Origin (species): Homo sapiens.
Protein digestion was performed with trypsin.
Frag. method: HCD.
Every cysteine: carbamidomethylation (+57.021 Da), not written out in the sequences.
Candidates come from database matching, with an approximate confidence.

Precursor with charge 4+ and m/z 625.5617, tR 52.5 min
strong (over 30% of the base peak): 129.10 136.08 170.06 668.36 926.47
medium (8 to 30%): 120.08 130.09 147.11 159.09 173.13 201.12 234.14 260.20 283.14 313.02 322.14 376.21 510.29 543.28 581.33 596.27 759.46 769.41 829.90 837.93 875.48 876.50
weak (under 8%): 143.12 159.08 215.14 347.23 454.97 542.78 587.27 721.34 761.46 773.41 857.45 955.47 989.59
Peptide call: WEAWN[Deamidated]LKKGLSTEDATSAYISK
P(correct): 80%
Other candidates: WEAWNLKKGLSTEDATSAYISK selected as M+1 (5%)
Protein's organism: Homo sapiens
Fragment assignments, taking the likeliest candidate: 129.10 (y1-H2O), 130.09 (y1-NH3), 136.08 (immonium Y), 147.11 (y1), 159.09 (immonium W), 234.14 (y2), 322.14 (int. SAY), 347.23 (y3), 510.29 (y4), 581.33 (y5), 668.36 (y6), 769.41 (y7), 955.47 (y9)